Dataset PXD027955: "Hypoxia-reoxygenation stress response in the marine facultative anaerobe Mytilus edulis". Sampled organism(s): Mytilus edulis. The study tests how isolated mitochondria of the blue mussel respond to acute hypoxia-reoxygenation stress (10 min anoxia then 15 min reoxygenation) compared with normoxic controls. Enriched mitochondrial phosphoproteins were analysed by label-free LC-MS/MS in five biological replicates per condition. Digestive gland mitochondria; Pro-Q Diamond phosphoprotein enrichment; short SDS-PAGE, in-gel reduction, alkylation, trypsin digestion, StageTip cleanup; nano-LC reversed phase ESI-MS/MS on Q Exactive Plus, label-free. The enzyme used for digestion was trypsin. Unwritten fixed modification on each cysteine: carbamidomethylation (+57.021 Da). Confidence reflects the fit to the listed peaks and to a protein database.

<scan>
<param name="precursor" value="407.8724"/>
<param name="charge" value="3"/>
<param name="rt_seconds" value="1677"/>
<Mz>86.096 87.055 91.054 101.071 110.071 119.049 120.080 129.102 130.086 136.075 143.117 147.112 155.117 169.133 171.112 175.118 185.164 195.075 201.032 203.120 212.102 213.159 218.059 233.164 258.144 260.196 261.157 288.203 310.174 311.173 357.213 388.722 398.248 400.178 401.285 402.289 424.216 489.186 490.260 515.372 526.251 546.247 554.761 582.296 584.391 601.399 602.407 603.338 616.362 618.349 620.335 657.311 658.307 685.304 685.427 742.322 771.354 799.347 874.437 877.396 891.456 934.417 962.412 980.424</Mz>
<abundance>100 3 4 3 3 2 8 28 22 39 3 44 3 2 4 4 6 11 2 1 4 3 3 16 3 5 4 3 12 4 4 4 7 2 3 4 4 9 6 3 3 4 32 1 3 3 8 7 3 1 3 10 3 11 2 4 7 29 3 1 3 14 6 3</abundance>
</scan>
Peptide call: IGCDRPVNYK (confidence 0.99)
PTMs: only the fixed ones
Elemental formula: C52H84N16O16S
Theoretical neutral mass: 1220.5972 Da
Precursor error: -1.5 ppm
Backbone bonds with an ion: 8 of 9
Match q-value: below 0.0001
Organism: Mytilus edulis
Observed mass: 1220.595 Da
Order taken from the database: P6-V7
Ion assignments:
86.096 → immonium L/I
87.055 → immonium N
129.102 → y(1)-H2O
130.086 → y(1)-NH3
136.075 → immonium Y
143.117 → a(2)
147.112 → y(1)
171.112 → b(2)
218.059 → internal-GC
310.174 → y(2)
388.722 → y(6)²⁺
424.216 → y(3)
489.186 → internal-GCDR
526.251 → y(8)²⁺
546.247 → y(9)-NH3²⁺
554.761 → y(9)²⁺
620.335 → y(5)
874.437 → y(7)-NH3
891.456 → y(7)